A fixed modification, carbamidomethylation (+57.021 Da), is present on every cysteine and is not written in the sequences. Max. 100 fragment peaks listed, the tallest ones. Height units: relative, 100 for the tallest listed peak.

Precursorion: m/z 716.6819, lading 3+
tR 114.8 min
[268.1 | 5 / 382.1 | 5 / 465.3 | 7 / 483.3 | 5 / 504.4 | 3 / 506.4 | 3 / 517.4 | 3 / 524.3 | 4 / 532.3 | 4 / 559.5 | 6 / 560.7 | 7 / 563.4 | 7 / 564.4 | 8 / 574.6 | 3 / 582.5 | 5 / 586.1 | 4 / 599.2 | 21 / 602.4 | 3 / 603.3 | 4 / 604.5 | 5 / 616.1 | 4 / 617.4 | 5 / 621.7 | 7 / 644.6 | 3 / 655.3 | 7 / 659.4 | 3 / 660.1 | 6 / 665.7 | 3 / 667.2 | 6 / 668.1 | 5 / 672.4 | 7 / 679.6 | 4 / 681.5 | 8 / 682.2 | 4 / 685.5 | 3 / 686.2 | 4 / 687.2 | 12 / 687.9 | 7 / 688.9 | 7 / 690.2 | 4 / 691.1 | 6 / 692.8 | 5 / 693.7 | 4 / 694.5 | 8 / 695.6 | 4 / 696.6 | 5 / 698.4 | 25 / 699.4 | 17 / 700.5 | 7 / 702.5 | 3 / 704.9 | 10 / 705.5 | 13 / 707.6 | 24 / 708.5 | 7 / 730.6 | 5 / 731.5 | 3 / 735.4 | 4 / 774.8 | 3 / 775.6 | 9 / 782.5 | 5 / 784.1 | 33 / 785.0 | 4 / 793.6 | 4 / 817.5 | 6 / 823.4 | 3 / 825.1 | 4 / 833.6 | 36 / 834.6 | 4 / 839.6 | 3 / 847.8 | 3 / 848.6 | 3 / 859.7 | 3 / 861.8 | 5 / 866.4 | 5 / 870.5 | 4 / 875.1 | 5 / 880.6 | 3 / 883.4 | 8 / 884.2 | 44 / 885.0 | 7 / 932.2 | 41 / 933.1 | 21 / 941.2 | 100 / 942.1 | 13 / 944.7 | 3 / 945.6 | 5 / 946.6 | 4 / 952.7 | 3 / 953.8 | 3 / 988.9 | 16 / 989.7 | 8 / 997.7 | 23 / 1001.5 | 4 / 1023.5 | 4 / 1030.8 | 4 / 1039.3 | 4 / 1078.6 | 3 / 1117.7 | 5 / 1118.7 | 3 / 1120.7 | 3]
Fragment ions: y(16)++ at 941.2 | y(15)++ at 884.2 | y(16)-H2O++ at 932.2 | y(14)++ at 833.6 | y(13)++ at 784.1 | y(17)++ at 997.7 | y(10)++ at 599.2 | y(17)-H2O++ or y(17)-NH3++ at 988.9 | b(6)-H2O+ at 564.4 | y(7)+ at 883.4 | b(4)+ at 382.1 | b(5)+ at 483.3 | b(3)+ at 268.1 | y(4)+ at 524.3 | b(10)+ at 1023.5
Candidate peptides:
1) [Delta:H(2)C(2)]-AGINTVQELANKTEEDMMK - 85%
PTMs: an acetaldehyde adduct on the N-terminus
Mass error: +0.0 ppm
Share of listed intensity explained: 41%
Bond coverage: 9 of 18
Taxon: Bacillus subtilis
Order not shown by the fragments: A1-G2, Q7-L9, N11-K12, T13-E15, D16-K19

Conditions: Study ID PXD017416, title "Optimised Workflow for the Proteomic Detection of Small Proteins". The sample analysed here came from Bacillus subtilis subsp. subtilis str. 168. Digestion protease: trypsin. Fragmented by CID. MS2 resolution: low (0.5 m/z tolerance).